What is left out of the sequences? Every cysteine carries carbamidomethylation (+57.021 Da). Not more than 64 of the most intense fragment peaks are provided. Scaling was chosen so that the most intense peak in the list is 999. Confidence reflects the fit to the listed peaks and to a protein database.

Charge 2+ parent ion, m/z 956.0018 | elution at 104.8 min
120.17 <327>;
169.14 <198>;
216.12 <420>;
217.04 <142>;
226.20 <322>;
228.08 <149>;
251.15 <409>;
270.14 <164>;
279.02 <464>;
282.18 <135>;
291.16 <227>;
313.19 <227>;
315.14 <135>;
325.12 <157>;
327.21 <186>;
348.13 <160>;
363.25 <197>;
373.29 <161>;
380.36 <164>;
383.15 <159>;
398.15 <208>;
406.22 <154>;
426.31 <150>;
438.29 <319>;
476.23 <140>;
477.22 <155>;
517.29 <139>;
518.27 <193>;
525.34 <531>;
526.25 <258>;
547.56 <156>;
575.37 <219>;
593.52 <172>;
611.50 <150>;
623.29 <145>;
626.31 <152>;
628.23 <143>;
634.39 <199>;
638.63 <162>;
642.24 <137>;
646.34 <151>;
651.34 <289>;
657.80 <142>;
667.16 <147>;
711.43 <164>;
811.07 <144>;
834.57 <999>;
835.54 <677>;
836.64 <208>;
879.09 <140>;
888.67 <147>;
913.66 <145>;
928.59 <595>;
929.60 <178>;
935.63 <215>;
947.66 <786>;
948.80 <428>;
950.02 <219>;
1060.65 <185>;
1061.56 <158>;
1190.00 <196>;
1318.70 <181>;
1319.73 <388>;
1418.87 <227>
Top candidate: MFSQVEELLPVISFGSK
Estimated probability: 99%
Mods: none | Calculated mass: 1909.9859 Da | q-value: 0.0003 | Precursor neutral mass: 1909.989 Da | Stretches of unproven order: M1-F2, S3-V5, P10-I12, G15-K17
Fragment assignments: y3 291.16; y4 438.29; y5 525.34; y8 834.57; y9 947.66; y10 1060.65; y12 1318.70; b2 279.02; b3-H2O 348.13; b4-H2O 476.23; b4-NH3 477.22; b5-H2O 575.37; a2 251.15; imm. F 120.17; y8 13C 835.54; y9 13C 948.80; y10 13C 1061.56

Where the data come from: Species sampled: Methylorubrum extorquens PA1. The protease used was trypsin. Run on Orbitrap Fusion, fragmented with HCD. Fragment masses are of low resolution, good to about 0.5 m/z.